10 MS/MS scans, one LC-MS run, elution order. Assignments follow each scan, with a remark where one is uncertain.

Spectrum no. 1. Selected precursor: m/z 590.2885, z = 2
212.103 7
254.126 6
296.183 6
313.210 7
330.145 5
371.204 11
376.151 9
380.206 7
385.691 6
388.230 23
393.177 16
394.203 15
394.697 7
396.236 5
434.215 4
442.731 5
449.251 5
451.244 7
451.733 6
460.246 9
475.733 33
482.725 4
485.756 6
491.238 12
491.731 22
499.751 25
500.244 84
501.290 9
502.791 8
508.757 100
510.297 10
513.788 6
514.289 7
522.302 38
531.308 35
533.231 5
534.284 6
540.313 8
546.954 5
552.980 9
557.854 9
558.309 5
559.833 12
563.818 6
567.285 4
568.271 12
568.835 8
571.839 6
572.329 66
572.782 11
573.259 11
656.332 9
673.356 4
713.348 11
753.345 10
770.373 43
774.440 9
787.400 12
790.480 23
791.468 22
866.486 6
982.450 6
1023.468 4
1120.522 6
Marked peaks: 393.177 [y3 +PNY] | 1023.468 [y8] | 313.210 [b2 +RR] | 673.356 [b5 +MTQ] | 787.400 [b6 +N] | 394.203 [b6++] | 442.731 [b7++ +P] | 499.751 [b8++ +N] | 376.151 [y3-NH3] | 296.183 [b2-NH3] | 656.332 [b5-NH3] | 770.373 [b6-NH3] | 385.691 [b6-NH3++] | 434.215 [b7-NH3++] | 491.238 [b8-NH3++]
Likeliest peptide: RRMTQNPNY
Confidence: 99%
Error: +0.8 ppm | Explained intensity: 20% | Bonds covered: 6 of 8 | Source protein: U5 small nuclear ribonucleoprotein 200 kDa helicase (SNRNP200, O75643) | Protein's organism: Homo sapiens

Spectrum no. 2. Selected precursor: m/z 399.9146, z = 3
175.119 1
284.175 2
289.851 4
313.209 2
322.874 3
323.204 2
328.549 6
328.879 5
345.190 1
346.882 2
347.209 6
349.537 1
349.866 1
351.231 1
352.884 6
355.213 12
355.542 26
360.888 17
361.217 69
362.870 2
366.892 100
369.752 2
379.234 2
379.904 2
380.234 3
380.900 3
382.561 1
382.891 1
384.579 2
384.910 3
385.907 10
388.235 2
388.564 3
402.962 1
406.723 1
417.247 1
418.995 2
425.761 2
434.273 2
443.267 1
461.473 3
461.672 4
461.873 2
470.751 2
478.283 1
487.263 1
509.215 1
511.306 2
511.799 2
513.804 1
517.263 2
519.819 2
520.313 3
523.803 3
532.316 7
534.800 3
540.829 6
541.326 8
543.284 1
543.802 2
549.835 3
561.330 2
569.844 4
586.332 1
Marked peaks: 443.267 [y7++] | 313.209 [b2 +RR] | 369.752 [b5++ +RRI] | 434.273 [b6++ +E] | 540.829 [b8++ +VN] | 425.761 [b6-NH3++] | 532.316 [b8-NH3++] | 541.326 [b8++ iso1]
Likeliest peptide: RRRRIEVNV
Confidence: 90%
Error: +0.5 ppm | Explained intensity: 8% | Bonds covered: 4 of 8 | Source protein: Importin subunit alpha-1 (KPNA2, P52292) | Protein's organism: Homo sapiens

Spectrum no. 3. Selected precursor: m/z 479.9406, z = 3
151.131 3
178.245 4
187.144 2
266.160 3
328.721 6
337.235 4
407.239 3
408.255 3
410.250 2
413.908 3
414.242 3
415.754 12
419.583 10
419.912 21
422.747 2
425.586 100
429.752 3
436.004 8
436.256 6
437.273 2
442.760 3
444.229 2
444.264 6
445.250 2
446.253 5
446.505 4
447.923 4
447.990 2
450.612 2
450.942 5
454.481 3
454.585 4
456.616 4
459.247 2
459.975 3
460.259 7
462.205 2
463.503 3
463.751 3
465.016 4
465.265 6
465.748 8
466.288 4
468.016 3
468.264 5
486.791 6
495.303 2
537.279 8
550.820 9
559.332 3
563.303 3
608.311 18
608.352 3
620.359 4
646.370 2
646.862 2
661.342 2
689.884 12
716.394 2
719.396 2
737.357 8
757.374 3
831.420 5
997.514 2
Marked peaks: 537.279 [y4] | 608.311 [y5 +A] | 737.357 [y6 +E] | 997.514 [y8 +FI] | 563.303 [y9++ +K] | 415.754 [b6++] | 486.791 [b8++ +AA] | 550.820 [b9++ +Q] | 407.239 [b6-NH3++] | 442.760 [b7-NH3++] | 620.359 [b10-NH3++]
Likeliest peptide: RRKFIEAAQRY
Confidence: 99%
Error: -0.1 ppm | Explained intensity: 19% | Bonds covered: 7 of 10 | Source protein: COP9 signalosome complex subunit 4 (COPS4, Q9BT78) | Protein's organism: Homo sapiens

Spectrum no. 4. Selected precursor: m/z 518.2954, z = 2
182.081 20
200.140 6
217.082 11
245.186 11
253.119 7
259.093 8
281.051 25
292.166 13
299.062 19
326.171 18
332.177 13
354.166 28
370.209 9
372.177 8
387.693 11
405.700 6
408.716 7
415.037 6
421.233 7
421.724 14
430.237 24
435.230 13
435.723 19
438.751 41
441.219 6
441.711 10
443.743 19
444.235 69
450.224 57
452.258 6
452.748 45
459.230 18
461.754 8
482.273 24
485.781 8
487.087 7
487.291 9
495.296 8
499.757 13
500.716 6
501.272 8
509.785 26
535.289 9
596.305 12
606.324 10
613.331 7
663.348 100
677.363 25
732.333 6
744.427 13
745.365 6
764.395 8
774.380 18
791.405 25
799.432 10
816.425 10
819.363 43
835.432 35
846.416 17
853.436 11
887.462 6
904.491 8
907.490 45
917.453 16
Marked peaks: 245.186 [y2 +LL] | 744.427 [y7] | 907.490 [y8 +Y] | 292.166 [b2 +KY] | 535.289 [b4 +KD] | 606.324 [b5 +A] | 677.363 [b6 +A] | 791.405 [b7 +N] | 904.491 [b8 +L] | 452.748 [b8++] | 774.380 [b7-NH3] | 387.693 [b7-NH3++] | 887.462 [b8-NH3] | 443.743 [b8-H2O++] | 444.235 [b8-NH3++] | 509.785 [parent-NH3++] | 370.209 [int. AANL]
Likeliest peptide: KYKDAANLL
Confidence: 99%
Error: +0.2 ppm | Explained intensity: 32% | Bonds covered: 7 of 8 | Source protein: Kinesin light chain 1 (KLC1, Q07866) | Protein's organism: Homo sapiens

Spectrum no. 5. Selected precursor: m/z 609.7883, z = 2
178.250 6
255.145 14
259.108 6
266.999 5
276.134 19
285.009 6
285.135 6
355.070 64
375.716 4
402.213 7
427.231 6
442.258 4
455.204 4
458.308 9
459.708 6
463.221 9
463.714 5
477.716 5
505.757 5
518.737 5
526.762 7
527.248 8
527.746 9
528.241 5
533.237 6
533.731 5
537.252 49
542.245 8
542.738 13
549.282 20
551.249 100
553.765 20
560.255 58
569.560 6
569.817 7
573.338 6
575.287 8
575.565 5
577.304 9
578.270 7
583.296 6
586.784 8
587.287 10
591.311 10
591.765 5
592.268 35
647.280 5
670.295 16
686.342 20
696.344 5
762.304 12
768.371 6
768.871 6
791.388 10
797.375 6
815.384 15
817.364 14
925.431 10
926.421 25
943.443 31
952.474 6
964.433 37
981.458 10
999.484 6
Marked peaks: 255.145 [y2 +HV] | 402.213 [y3 +F] | 549.282 [y4 +F] | 686.342 [y5 +H] | 815.384 [y6 +E] | 943.443 [y7 +Q] | 276.134 [b2 +FQ] | 533.237 [b4 +QE] | 670.295 [b5 +H] | 817.364 [b6 +F] | 964.433 [b7 +F] | 551.249 [b8++ +H] | 797.375 [y6-H2O] | 925.431 [y7-H2O] | 926.421 [y7-NH3] | 463.221 [y7-H2O++] | 463.714 [y7-NH3++] | 527.248 [y8-H2O++] | 527.746 [y8-NH3++] | 259.108 [b2-NH3] | 542.245 [b8-H2O++] | 542.738 [b8-NH3++] | 285.135 [int. HF]
Likeliest peptide: FQQEHFFHV
Confidence: 99%
Error: +0.2 ppm | Explained intensity: 47% | Bonds covered: 7 of 8 | Source protein: Neutrophil collagenase (MMP8, P22894) | Protein's organism: Homo sapiens

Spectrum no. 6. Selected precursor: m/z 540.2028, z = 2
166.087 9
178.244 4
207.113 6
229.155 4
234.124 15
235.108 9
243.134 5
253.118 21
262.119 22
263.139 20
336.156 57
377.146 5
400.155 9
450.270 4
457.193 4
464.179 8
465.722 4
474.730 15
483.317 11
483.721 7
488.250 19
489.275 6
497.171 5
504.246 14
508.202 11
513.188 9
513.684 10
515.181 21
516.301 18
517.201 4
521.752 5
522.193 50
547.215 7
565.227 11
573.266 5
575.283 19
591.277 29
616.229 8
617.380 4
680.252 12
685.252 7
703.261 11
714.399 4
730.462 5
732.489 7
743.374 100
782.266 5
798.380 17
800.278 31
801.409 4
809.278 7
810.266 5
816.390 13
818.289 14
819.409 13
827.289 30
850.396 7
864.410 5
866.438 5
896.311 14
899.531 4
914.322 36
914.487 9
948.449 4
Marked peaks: 166.087 [y1 +F] | 253.118 [y2 +S] | 400.155 [y3 +M[Oxidation]] | 515.181 [y4 +D] | 616.229 [y5 +T] | 703.261 [y6 +S] | 818.289 [y7 +D] | 262.119 [b2 +NF] | 377.146 [b3 +D] | 464.179 [b4 +S] | 565.227 [b5 +T] | 680.252 [b6 +D] | 827.289 [b7 +M[Oxidation]] | 914.322 [b8 +S] | 235.108 [y2-H2O] | 497.171 [y4-H2O] | 685.252 [y6-H2O] | 800.278 [y7-H2O] | 547.215 [b5-H2O] | 809.278 [b7-H2O] | 810.266 [b7-NH3] | 896.311 [b8-H2O] | 234.124 [a2] | 508.202 [parent-CH4SO++]
Likeliest peptide: NFDSTDM[Oxidation]SF
Confidence: 99%
Error: -0.3 ppm | Explained intensity: 38% | Bonds covered: 7 of 8 | Source protein: Protein HIDE1 (HIDE1, A8MVS5) | Protein's organism: Homo sapiens
Likely co-fragmented peptide: AYTPASPQPF, 2+, precursor 539.76. Ions: 263.139 [y2] | 336.156 [b3] | 488.250 [y4] | 504.246 [b5] | 575.283 [y5] | 591.277 [b6] | 743.374 [y7] | 816.390 [b8]

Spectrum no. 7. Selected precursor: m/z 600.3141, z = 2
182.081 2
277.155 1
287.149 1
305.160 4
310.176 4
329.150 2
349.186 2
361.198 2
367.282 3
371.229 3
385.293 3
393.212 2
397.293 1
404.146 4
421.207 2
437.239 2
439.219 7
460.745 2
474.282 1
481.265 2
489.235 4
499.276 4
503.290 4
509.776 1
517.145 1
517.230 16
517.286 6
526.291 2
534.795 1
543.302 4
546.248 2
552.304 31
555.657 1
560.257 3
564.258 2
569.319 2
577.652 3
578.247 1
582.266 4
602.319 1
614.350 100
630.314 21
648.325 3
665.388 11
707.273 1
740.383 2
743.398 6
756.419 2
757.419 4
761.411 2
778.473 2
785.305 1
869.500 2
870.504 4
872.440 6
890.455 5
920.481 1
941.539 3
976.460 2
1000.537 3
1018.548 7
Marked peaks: 182.081 [y1 +Y] | 310.176 [y2 +K] | 439.219 [y3 +E] | 552.304 [y4 +L] | 665.388 [y5 +I] | 778.473 [y6 +L] | 941.539 [y7 +Y] | 648.325 [b5] | 761.411 [b6 +L] | 890.455 [b7 +E] | 1018.548 [b8 +K] | 509.776 [b8++] | 421.207 [y3-H2O] | 404.146 [b3-H2O] | 517.230 [b4-H2O] | 630.314 [b5-H2O] | 743.398 [b6-H2O] | 872.440 [b7-H2O] | 1000.537 [b8-H2O] | 277.155 [int. YL] | 371.229 [int. LEK]
Likeliest peptide: EEYLILEKY
Confidence: 99%
Error: +1.2 ppm | Explained intensity: 42% | Bonds covered: 7 of 8 | Source protein: Tyrosine-protein kinase TXK (TXK, P42681) | Protein's organism: Homo sapiens

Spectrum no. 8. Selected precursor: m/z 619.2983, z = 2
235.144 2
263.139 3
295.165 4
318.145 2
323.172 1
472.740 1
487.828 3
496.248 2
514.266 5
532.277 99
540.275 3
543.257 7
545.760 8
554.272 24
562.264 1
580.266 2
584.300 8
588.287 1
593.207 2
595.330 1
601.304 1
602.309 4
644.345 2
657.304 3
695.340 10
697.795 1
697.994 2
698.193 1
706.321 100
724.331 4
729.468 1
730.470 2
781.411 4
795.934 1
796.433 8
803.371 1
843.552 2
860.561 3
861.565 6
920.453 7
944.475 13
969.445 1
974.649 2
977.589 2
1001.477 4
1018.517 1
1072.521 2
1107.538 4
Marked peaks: 532.277 [y5] | 695.340 [y6 +Y] | 920.453 [y8 +PQ] | 318.145 [b3 +GYP] | 543.257 [b5 +PQ] | 706.321 [b6 +Y] | 803.371 [b7 +P] | 1001.477 [b9 +PT] | 1072.521 [b10 +A] | 514.266 [y5-H2O] | 323.172 [int. PPQ]
Likeliest peptide: GYPPQYPPTAF
Confidence: 99%
Error: +0.4 ppm | Explained intensity: 64% | Bonds covered: 6 of 10 | Source protein: Phospholipid scramblase 1 (PLSCR1, O15162) | Protein's organism: Homo sapiens
Likely co-fragmented peptide: RLPNNWYYI, 2+, precursor 619.82. Ions: 295.165 [y2] | 595.330 [b5] | 781.411 [b6] | 944.475 [b7] | 969.445 [y7] | 1107.538 [b8]

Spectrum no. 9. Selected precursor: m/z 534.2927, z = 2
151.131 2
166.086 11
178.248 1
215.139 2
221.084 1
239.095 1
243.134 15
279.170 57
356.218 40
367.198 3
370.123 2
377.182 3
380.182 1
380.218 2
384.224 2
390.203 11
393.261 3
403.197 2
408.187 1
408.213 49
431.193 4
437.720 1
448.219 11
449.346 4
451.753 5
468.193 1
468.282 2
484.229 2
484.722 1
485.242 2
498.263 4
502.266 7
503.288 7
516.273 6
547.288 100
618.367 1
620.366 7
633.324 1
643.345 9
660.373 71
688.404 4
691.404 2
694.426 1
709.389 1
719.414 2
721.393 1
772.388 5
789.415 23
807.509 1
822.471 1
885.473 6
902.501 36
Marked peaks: 166.086 [y1 +F] | 279.170 [y2 +L] | 408.213 [y3 +E] | 620.366 [y5 +VL] | 691.404 [y6 +A] | 377.182 [b3 +VYN] | 448.219 [b4 +A] | 547.288 [b5 +V] | 660.373 [b6 +L] | 789.415 [b7 +E] | 902.501 [b8 +L] | 390.203 [y3-H2O] | 503.288 [y4-H2O] | 431.193 [b4-NH3] | 643.345 [b6-NH3] | 772.388 [b7-NH3] | 885.473 [b8-NH3] | 215.139 [int. LE-CO] | 243.134 [int. LE] | 356.218 [int. LEL]
Likeliest peptide: VYNAVLELF
Confidence: 99%
Error: +0.9 ppm | Explained intensity: 87% | Bonds covered: 6 of 8 | Source protein: Tyrosine-protein phosphatase non-receptor type 22 (PTPN22, Q9Y2R2) | Protein's organism: Homo sapiens

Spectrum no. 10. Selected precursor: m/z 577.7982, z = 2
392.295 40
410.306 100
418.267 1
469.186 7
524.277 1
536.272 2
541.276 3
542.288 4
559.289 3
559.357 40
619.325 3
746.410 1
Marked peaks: 536.272 [y5] | 746.410 [y7 +PI] | 619.325 [b5]
Likeliest peptide: NFFPIAGLEF
Confidence: 60%

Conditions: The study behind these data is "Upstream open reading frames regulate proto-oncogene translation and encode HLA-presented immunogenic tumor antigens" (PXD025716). The sample is from Homo sapiens. HLA class I immunoaffinity purification with pan-HLA antibody W6/32 from CD34-enriched progenitor cells; peptides separated on 25 cm PepMap nano-LC column, 90 min gradient, Orbitrap Fusion Lumos, data-dependent top-speed CID, m/z 400–650. Recorded for this sample: material: CD34-enriched hematopoietic progenitor cells from mobilized blood; clinical group: benign (no hematological malignancy); extract: HLA class I peptides (W6/32 immunoaffinity); method: nano-LC-MS/MS, Orbitrap Fusion Lumos, CID, positive. Which protease was used? None; the peptides were measured undigested. Fragmentation: CID.